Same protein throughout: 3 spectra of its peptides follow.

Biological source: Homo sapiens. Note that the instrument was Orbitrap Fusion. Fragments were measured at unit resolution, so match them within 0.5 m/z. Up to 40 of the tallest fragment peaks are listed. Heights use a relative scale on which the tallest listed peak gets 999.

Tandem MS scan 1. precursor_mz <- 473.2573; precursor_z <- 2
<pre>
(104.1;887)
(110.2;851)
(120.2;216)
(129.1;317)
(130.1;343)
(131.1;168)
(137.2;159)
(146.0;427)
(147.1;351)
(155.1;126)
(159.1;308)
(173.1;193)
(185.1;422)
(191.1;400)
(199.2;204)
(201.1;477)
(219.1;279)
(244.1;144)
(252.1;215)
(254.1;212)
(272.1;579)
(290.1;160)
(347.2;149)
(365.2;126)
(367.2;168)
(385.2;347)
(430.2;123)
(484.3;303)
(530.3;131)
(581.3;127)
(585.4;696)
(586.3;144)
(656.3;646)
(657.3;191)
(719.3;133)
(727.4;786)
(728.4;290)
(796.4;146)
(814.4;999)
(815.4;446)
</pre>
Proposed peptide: MSAATVLSR(+10.01) (confidence 99%)
Identified fragments: [(185.1, "y1"), (272.1, "y2"), (385.2, "y3"), (484.3, "y4"), (585.4, "y5"), (656.3, "y6"), (727.4, "y7"), (814.4, "y8"), (219.1, "b2"), (290.1, "b3"), (254.1, "y2-H2O"), (367.2, "y3-H2O"), (796.4, "y8-H2O"), (201.1, "b2-H2O"), (191.1, "a2"), (586.3, "y5 isotope"), (657.3, "y6 isotope"), (728.4, "y7 isotope"), (815.4, "y8 isotope")]

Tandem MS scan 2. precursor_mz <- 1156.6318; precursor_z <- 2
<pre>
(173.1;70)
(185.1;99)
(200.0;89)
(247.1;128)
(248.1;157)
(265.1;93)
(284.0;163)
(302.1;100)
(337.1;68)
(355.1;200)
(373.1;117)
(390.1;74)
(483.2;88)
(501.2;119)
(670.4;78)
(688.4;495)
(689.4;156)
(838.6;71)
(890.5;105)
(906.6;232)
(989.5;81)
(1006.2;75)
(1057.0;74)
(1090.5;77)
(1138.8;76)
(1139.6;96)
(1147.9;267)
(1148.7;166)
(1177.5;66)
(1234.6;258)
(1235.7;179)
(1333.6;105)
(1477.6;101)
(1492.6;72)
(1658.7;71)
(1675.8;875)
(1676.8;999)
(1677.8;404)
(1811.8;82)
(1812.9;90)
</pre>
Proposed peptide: EATAQK(+8.01)PTGSVGSTVTTPPPLVR(+10.01) (confidence 99%)
Identified fragments: [(185.1, "y1"), (688.4, "y6"), (890.5, "y8"), (989.5, "y9"), (1090.5, "y10"), (1177.5, "y11"), (1234.6, "y12"), (1333.6, "y13"), (1477.6, "y15"), (1675.8, "y17"), (838.6, "y17^2+"), (1811.8, "y18"), (906.6, "y18^2+"), (1057.0, "y21^2+"), (302.1, "b3"), (373.1, "b4"), (501.2, "b5"), (670.4, "y6-H2O"), (1658.7, "y17-NH3"), (284.0, "b3-H2O"), (355.1, "b4-H2O"), (483.2, "b5-H2O"), (173.1, "a2"), (1147.9, "precursor-H2O^2+"), (689.4, "y6 isotope"), (1235.7, "y12 isotope"), (1676.8, "y17 isotope"), (1812.9, "y18 isotope")]

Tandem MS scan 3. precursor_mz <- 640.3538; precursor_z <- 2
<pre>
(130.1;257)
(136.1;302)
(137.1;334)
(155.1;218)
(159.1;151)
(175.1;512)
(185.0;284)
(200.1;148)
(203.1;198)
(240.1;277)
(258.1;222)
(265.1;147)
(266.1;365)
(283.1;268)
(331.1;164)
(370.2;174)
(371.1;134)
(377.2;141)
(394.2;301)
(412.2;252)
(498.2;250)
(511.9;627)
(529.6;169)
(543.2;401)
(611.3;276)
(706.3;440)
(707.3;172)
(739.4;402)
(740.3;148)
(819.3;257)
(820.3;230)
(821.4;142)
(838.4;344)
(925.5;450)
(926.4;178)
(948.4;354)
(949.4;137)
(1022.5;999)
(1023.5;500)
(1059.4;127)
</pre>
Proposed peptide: ASVPSVQIQGQR(+10.01) (confidence 99%)
Identified fragments: [(185.0, "y1"), (370.2, "y3"), (498.2, "y4"), (611.3, "y5"), (739.4, "y6"), (838.4, "y7"), (925.5, "y8"), (1022.5, "y9"), (511.9, "y9^2+"), (159.1, "b2"), (258.1, "b3"), (240.1, "b3-H2O"), (740.3, "y6 isotope"), (926.4, "y8 isotope"), (1023.5, "y9 isotope")]

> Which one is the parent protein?
Transcriptional repressor p66-alpha (GATAD2A, Q86YP4).

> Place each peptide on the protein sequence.
EATAQKPTGSVGSTVTTPPPLVR (173-195), ASVPSVQIQGQR (274-285), MSAATVLSR (404-412).

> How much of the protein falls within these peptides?
44 out of 633 residues (7%).